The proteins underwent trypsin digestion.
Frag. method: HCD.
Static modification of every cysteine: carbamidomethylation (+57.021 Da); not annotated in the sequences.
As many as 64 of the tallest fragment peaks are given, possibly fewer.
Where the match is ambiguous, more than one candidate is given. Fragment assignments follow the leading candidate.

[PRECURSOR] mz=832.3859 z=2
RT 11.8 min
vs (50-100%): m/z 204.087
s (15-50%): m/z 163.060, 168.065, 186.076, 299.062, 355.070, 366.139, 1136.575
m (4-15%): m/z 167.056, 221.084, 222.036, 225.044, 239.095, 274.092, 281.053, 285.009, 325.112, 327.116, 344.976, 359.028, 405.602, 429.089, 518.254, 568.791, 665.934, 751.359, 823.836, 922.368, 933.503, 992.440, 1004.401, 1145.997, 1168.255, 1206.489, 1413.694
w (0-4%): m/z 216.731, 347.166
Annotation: nothing assigned
ID: no reliable match